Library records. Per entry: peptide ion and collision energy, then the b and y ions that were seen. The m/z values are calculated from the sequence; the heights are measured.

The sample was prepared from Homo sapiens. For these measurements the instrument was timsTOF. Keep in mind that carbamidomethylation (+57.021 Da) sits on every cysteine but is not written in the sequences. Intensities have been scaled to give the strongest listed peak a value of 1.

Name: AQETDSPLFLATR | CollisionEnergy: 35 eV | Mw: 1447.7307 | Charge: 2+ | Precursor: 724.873
329.146/0.83 = b3
347.204/0.35 = y3
430.193/0.91 = b4
460.288/0.79 = y4
545.220/0.86 = b5
607.356/0.92 = y5
632.252/1.00 = b6
817.493/0.68 = y7
842.389/0.49 = b8
904.525/0.97 = y8
989.457/0.79 = b9
1019.552/0.77 = y9
1120.600/0.76 = y10
1173.579/0.40 = b11
1249.642/0.50 = y11

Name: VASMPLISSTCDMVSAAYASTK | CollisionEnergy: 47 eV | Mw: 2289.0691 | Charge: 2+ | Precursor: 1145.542
258.145/0.30 = b3
335.193/0.44 = y3
389.185/0.40 = b4
406.230/1.00 = y4
486.238/0.25 = b5
569.293/0.74 = y5
599.322/0.57 = b6
640.330/0.33 = y6
711.367/0.78 = y7
712.406/0.60 = b7
798.399/0.91 = y8
799.438/0.46 = b8
886.470/0.76 = b9
897.468/0.33 = y9
987.518/0.39 = b10
1028.508/0.30 = y10
1147.549/0.35 = b11
1303.566/0.20 = y12
1393.616/0.49 = b13
1491.645/0.59 = y14
1492.684/0.23 = b14
1578.677/0.28 = y15
1579.716/0.26 = b15

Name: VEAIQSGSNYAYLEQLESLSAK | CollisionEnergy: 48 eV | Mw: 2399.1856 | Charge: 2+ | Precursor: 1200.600
305.182/1.00 = y3
505.298/0.54 = y5
541.298/0.30 = b5
772.384/0.55 = b8
875.483/0.37 = y8
1049.490/0.22 = b10
1117.610/0.55 = y10
1280.673/0.72 = y11
1283.590/0.28 = b12

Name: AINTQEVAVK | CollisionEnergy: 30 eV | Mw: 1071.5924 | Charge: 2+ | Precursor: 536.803
246.181/0.14 = y2
299.171/0.14 = b3
317.218/0.15 = y3
400.219/0.08 = b4
416.287/0.07 = y4
528.278/0.13 = b5
545.329/0.34 = y5
657.320/0.09 = b6
673.388/0.10 = y6
756.389/0.07 = b7
774.436/0.25 = y7
827.426/0.10 = b8
888.479/1.00 = y8
926.494/0.20 = b9
1001.563/0.10 = y9

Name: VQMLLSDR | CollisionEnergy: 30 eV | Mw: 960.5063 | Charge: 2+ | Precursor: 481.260
228.134/0.33 = b2
290.146/0.16 = y2
359.175/0.16 = b3
377.178/0.23 = y3
472.259/0.17 = b4
490.262/0.22 = y4
585.343/0.07 = b5
603.346/1.00 = y5
672.375/0.13 = b6
734.387/0.56 = y6
862.445/0.39 = y7

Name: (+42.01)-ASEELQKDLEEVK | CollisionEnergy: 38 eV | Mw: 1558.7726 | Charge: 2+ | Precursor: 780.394
246.181/0.77 = y2
330.130/1.00 = b3
375.224/0.86 = y3
459.172/0.33 = b4
504.266/0.18 = y4
572.256/0.39 = b5
617.350/0.41 = y5
700.315/0.40 = b6
732.377/0.32 = y6
860.472/0.35 = y7
943.437/0.90 = b8
988.531/0.29 = y8
1056.521/0.26 = b9
1101.615/0.20 = y9
1185.563/0.32 = b10
1230.658/0.73 = y10
1314.606/0.18 = b11
1359.700/0.43 = y11
1413.674/0.27 = b12

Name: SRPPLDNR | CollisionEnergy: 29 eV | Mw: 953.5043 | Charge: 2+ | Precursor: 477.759
244.140/0.10 = b2
289.162/0.79 = y2
341.193/0.18 = b3
404.189/0.28 = y3
438.246/0.48 = b4
517.273/0.12 = y4
551.330/0.19 = b5
614.326/0.29 = y5
666.357/0.88 = b6
711.378/1.00 = y6
780.400/0.09 = b7